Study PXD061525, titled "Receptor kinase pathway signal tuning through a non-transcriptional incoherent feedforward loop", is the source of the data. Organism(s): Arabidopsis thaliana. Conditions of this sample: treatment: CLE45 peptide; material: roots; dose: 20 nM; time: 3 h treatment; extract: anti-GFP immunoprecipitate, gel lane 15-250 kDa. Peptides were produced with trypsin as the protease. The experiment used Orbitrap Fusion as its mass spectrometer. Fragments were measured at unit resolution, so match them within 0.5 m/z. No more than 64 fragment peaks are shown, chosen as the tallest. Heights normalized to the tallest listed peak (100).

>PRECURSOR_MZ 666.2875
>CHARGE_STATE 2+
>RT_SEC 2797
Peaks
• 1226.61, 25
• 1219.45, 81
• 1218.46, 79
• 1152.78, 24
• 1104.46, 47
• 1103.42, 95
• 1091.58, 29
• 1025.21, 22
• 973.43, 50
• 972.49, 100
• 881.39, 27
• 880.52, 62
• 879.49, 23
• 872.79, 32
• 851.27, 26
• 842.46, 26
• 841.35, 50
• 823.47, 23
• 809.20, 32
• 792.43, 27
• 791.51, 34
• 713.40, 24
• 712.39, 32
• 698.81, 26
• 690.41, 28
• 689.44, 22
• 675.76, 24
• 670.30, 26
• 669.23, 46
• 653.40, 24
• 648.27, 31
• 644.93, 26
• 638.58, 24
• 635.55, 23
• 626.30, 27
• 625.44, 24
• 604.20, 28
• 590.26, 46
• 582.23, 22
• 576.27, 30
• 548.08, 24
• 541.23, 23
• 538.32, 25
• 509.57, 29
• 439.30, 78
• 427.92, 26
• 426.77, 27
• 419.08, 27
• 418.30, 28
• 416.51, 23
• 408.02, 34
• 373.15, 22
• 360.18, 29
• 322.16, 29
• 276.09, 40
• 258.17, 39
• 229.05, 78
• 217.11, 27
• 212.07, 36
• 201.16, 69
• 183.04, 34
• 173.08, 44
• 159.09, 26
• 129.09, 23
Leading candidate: IDMMESWYEK - 99%
Mods: none
Formula: C59H86N12O19S2
Matched intensity: 37%
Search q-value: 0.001
Source protein: Pentatricopeptide repeat-containing protein At3g06430, chloroplastic (EMB2750, Q9SQU6)
Taxon: Arabidopsis thaliana
Precursor neutral mass: 1330.560 Da
Ions assigned: y1-H2O 129.09, imm. W 159.09, a2 201.16, b2 229.05, y2 276.09, b3 360.18, y3 439.30, y4 625.44, y5 712.39, y6 841.35, y6 isotope 842.46, y7 972.49, y7 isotope 973.43, y8 1103.42, y8 isotope 1104.46, y9 1218.46